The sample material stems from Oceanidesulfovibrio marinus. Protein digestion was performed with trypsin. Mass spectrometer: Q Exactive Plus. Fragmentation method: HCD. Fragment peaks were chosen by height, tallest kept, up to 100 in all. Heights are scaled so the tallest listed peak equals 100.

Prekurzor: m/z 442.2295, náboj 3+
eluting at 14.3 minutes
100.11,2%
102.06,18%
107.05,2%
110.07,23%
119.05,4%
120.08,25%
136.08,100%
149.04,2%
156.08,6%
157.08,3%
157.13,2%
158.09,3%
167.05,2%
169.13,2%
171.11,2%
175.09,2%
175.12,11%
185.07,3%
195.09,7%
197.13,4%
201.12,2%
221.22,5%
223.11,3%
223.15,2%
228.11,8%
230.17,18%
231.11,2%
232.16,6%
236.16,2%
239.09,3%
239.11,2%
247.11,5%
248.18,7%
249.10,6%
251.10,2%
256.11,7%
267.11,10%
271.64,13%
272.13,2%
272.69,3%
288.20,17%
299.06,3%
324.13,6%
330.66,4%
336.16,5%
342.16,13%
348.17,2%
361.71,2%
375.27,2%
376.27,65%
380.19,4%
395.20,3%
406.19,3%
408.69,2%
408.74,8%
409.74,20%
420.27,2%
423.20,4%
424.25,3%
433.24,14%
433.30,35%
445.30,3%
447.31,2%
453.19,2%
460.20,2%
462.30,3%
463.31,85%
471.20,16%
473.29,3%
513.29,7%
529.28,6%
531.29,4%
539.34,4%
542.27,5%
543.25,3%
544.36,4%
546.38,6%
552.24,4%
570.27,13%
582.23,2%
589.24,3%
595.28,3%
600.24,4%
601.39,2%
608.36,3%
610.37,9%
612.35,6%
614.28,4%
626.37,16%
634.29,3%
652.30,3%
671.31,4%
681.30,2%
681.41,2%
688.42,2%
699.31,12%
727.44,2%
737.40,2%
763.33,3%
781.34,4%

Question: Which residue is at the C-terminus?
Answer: Lysine, symbol K.

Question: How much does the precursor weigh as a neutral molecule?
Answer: 1323.667 Da, i.e. (m/z − 1.00728) × 3.

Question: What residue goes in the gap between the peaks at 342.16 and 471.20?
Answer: Between the peaks lies a gap of 129.04, matching glutamate (E), for which the residue mass is 129.04.

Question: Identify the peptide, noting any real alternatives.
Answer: FGHEVEYSK(+229.16) - 99%

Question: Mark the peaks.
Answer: Imm-E at 102.06; Imm-H at 110.07; Imm-F at 120.08; Imm-Y at 136.08; int. GH at 195.09; int. YS-CO at 223.11; y2-H2O²⁺ at 223.15; tag ion at 230.17; y2²⁺ at 232.16; int. HE-CO at 239.11; int. HE-H2O at 249.10; int. YS at 251.10; int. HE at 267.11; int. GHE at 324.13; b3 at 342.16; y1 at 376.27; int. GHEV at 423.20; y2-H2O at 445.30; b4-H2O at 453.19; y2 at 463.31; b4 at 471.20; a5 at 542.27; b5 at 570.27; y3-H2O at 608.36; y3 at 626.37; a6 at 671.31; b6-H2O at 681.30; b6 at 699.31; y4-H2O at 737.40

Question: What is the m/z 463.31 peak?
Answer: The ion at m/z 463.31 is y2, corresponding to the last 2 residues (SK), charge 1+.

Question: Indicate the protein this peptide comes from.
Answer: 3-isopropylmalate dehydrogenase (leuB, A0A6P1ZGP7), residues 32 to 40.

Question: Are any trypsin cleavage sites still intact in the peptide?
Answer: Zero.